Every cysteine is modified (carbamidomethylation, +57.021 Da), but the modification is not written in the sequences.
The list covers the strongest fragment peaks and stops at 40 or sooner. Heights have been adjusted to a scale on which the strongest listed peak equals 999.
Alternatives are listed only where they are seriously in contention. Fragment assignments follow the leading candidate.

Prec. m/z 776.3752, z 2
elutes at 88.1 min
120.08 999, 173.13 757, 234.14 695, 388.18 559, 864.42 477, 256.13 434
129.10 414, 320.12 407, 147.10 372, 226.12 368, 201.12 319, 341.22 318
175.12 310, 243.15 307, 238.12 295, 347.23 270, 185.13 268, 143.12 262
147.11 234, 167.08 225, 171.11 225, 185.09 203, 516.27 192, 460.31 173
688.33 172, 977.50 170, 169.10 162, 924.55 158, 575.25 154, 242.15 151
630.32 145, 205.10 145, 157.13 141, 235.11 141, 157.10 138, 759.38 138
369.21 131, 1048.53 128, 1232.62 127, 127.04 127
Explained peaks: [(388.18, "y5"), (516.27, "y6"), (630.32, "y7"), (864.42, "y9"), (977.50, "y10"), (1048.53, "y11"), (1232.62, "y13"), (205.10, "b2"), (320.12, "b3"), (575.25, "b6"), (688.33, "b7"), (759.38, "y8-H2O"), (226.12, "internal-PAG"), (238.12, "internal-PSA-H2O"), (256.13, "internal-PSA"), (369.21, "internal-PSAL"), (120.08, "imm(F)")]
Candidate: FGDPSALSFNKPAGSG
How sure: 99%
Modifications: none
Molecular formula: C69H102N18O23
Calculated mass: 1550.7365 Da
Precursor mass error: -0.4 ppm
Bonds covered: 8 of 15
Source protein: ALA-interacting subunit (CHLRE_06g278300v5, A0A2K3DPF9)
Location: 346-361
Measured neutral mass: 1550.736 Da

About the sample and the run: Sample origin: Chlamydomonas reinhardtii. Conditions of this sample: strain: 21gr (CC-1690, mt+); genotype: wild type; material: cilia. Peptides were produced with trypsin as the protease. Peptides were fragmented with HCD and the spectra were recorded on Q Exactive HF.